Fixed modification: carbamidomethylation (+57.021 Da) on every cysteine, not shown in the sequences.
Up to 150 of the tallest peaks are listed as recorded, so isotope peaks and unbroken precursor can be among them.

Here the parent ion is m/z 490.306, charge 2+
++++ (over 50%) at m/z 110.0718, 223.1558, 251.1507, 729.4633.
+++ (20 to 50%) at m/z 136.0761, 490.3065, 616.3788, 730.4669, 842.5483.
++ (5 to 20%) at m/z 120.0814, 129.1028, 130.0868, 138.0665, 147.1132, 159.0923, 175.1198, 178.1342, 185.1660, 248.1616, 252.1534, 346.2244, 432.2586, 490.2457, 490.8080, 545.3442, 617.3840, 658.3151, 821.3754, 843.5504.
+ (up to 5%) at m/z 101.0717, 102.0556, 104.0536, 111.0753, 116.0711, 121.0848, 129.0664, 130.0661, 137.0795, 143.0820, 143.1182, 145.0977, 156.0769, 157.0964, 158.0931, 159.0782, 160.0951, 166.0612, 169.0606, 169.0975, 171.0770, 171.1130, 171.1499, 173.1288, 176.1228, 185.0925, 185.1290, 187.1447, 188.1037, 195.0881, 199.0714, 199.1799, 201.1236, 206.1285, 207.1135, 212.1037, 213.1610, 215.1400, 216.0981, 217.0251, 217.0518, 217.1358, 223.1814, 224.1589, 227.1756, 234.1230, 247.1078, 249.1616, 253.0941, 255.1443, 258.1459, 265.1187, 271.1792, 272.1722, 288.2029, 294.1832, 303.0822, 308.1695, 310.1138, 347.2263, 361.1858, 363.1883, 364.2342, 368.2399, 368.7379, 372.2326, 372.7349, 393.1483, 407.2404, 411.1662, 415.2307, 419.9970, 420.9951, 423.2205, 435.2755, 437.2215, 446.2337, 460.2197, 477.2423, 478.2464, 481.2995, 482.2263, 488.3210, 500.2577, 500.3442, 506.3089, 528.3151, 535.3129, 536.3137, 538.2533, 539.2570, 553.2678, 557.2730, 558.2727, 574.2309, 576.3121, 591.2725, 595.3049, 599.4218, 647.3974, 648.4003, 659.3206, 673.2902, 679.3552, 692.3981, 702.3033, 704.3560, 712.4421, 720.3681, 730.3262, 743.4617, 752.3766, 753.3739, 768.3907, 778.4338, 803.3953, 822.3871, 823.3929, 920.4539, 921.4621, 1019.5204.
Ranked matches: {"HLLALGSLR": "99%"}
Mods: none; Monoisotopic mass: 978.5974 Da; From protein: F-box/LRR-repeat protein 16 (FBXL16, Q8N461); Residues: 417-425; Species: Homo sapiens; Residues whose order the peaks leave open: G6-S7
What each peak is: 175.1198 is y1 | 288.2029 is y2 | 432.2586 is y4 | 545.3442 is y5 | 616.3788 is y6 | 729.4633 is y7 | 842.5483 is y8 | 251.1507 is b2 | 364.2342 is b3 | 435.2755 is b4 | 158.0931 is y1-17 | 271.1792 is y2-17 | 415.2307 is y4-17 | 528.3151 is y5-17 | 712.4421 is y7-17 | 346.2244 is b3-18 | 294.1832 is b6-18^2 | 223.1558 is a2 | 481.2995 is parent-18^2 | 490.3065 is parent^2 | 143.1182 is LG-28 internal | 171.1130 is LG internal | 173.1288 is SL-28 internal | 185.1290 is LA internal | 199.1799 is LL-28 internal | 201.1236 is SL internal | 227.1756 is LL internal | 258.1459 is LGS internal | 110.0718 is Imm-H | 111.0753 is Imm-H M+1 | 176.1228 is y1 M+1 | 224.1589 is a2 M+1 | 252.1534 is b2 M+1 | 347.2263 is b3-18 M+1 | 490.8080 is parent^2 M+1 | 617.3840 is y6 M+1 | 730.4669 is y7 M+1 | 843.5504 is y8 M+1

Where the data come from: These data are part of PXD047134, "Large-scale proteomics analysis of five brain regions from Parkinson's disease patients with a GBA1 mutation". Species: Homo sapiens. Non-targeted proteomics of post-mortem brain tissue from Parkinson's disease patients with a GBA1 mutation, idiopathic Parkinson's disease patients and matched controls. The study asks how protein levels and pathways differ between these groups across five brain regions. Peptides were generated by digestion with trypsin. MS2 spectra: HCD, acquired on Q Exactive HF.